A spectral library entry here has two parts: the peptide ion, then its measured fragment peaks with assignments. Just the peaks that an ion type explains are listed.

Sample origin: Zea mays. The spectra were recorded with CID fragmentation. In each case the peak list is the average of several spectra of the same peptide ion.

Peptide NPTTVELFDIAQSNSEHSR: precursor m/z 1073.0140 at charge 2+
262.14 28 y2
396.18 20 b4-H2O
399.20 15 y3
495.25 56 b5-H2O
528.25 25 y4
614.30 22 a6
642.29 66 b6
729.31 23 y6
737.37 34 b7-H2O
755.38 100 b7
816.34 74 y7
902.45 31 b8
944.40 52 y8
1015.44 88 y9
1015.98 64 y18 2+
1017.47 69 b9
1063.98 53 precursor-H2O 2+
1064.50 41 precursor-NH3 2+
1128.51 23 y10
1130.55 33 b10
1201.60 25 b11
1243.55 49 y11
1244.54 23 y11 13C
1390.61 26 y12
1503.69 28 y13
1632.74 22 y14
How sure: very strong, 99%

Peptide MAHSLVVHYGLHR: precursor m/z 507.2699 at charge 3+
209.10 10 int(AH)
340.14 15 b3
391.70 14 y6 2+
438.23 12 b8 2+
439.90 27 y11 3+
463.58 16 y12 3+
482.28 55 y4
522.24 9 b5-H2O
540.25 20 b5
590.82 38 y10 2+
639.32 35 b6
645.34 100 y5
650.85 8 y11-NH3 2+
659.35 26 y11 2+
694.87 15 y12 2+
738.39 28 b7
782.40 40 y6
881.46 28 y7
How sure: very strong, 99%

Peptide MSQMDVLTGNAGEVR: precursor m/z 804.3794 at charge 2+
274.18 4 y2
329.12 15 b3-H2O
346.14 5 int(MDV)
347.13 27 b3
375.13 8 int(QMD)
450.17 7 a4
460.24 18 y4
462.16 12 int(SQMD)
474.20 3 int(QMDV)
478.17 11 b4
531.28 17 y5
575.18 8 b5-H2O
576.17 6 b5-NH3
593.20 39 b5
631.30 4 y12 2+
645.32 17 y6
664.27 10 a6
674.25 17 b6-H2O
685.32 4 y7-NH3
686.32 13 y13-H2O 2+
692.26 48 b6
695.33 15 y13 2+
702.34 78 y7
729.85 3 y14-H2O 2+
730.34 5 y14-NH3 2+
738.85 7 y14 2+
785.37 4 y8-H2O
786.36 8 y8-NH3
787.34 13 b7-H2O
788.33 15 b7-NH3
795.36 14 precursor-H2O 2+
795.86 28 precursor-NH3 2+
888.39 10 b8-H2O
889.38 6 b8-H2O 13C
906.39 19 b8
916.47 100 y9
945.40 5 b9-H2O
1015.54 32 y10
1130.56 36 y11
1148.49 4 b11
1261.60 18 y12
How sure: very strong, 99%

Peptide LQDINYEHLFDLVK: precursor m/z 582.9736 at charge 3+
359.26 28 y3
621.35 34 y5
639.32 47 y10 2+
734.43 25 y6
744.37 29 y12-H2O 2+
753.38 68 y12 2+
808.40 18 y13-H2O 2+
808.89 71 y13-NH3 2+
809.39 100 y13-NH3 2+ 13C
871.49 37 y7
1000.53 44 y8
1260.58 25 y10-NH3
How sure: very strong, 99%

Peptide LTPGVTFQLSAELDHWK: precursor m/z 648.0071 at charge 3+
333.19 11 y2
377.18 8 int(TFQ)
470.24 15 y3
493.23 11 y8 2+
502.26 17 int(PGVTF)
576.62 70 y15 3+
585.27 20 y4
610.30 10 y16 3+
630.32 51 int(PGVTFQ)
698.35 32 y5
787.40 13 y13 2+
815.90 16 y14 2+
827.39 34 y6
855.42 10 y15-H2O 2+
855.93 12 y15-NH3 2+
864.43 100 y15 2+
898.43 37 y7
985.46 58 y8
1226.60 8 y10
How sure: very strong, 99%